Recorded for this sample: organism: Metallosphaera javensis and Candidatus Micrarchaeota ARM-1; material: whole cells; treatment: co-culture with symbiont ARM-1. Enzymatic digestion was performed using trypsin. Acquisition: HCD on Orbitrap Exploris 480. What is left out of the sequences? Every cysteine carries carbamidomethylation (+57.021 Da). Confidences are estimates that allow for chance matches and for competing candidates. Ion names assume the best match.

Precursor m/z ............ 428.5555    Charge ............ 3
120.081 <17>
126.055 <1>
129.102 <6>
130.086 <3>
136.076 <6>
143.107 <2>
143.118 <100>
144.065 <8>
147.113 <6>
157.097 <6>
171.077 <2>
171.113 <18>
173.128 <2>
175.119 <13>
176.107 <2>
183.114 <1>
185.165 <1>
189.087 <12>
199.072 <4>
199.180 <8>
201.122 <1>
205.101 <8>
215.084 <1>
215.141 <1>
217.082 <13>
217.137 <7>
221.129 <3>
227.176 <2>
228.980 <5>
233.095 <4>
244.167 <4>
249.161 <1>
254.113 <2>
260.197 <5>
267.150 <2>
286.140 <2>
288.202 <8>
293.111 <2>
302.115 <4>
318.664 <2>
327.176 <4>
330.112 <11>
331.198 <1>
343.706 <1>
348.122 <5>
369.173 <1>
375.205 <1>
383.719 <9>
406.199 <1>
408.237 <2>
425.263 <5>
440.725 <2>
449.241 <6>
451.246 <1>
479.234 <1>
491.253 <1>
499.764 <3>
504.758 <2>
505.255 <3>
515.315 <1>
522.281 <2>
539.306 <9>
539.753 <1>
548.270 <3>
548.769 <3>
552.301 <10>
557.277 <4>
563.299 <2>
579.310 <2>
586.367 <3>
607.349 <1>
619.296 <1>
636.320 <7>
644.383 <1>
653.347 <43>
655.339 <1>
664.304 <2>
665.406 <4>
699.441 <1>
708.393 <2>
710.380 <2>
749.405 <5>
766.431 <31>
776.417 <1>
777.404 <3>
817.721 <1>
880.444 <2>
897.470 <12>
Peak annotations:
m/z 143.12: a2
m/z 653.35: y5
m/z 766.43: y6
m/z 171.11: b2
m/z 175.12: y1
m/z 217.08: int(DT)
m/z 897.47: y7
m/z 189.09: int(DT-CO)
m/z 330.11: int(DTM-H2O)
m/z 383.72: y6^2
m/z 539.31: y4
m/z 205.10: int(TM-CO)
m/z 288.20: y2
m/z 636.32: y5-NH3
m/z 449.24: y7^2
m/z 425.26: y3
m/z 348.12: int(DTM)
m/z 749.41: y6-NH3
m/z 327.18: y5^2
m/z 233.10: int(TM)
m/z 557.28: y9^2
m/z 199.07: int(DT-H2O)
m/z 548.77: y9-NH3^2
m/z 499.76: y8^2
m/z 548.27: y9-H2O^2
m/z 286.14: b3
m/z 880.44: y7-NH3
m/z 318.66: y5-NH3^2
m/z 522.28: y4-NH3
m/z 440.73: y7-NH3^2
m/z 408.24: y3-NH3
m/z 491.25: y8-NH3^2
m/z 215.08: int(TM-H2O)
m/z 375.21: y6-NH3^2
m/z 479.23: int(INNH)
m/z 369.17: b4-H2O
Possible sequences:
1. GLDTMINNHLR (confidence 99%)
PTMs: none
Error: -0.4 ppm
Cleavages seen: 9 of 10
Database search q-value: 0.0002
Observed mass: 1282.645 Da
Order not fixed by the main ion series: G1-L2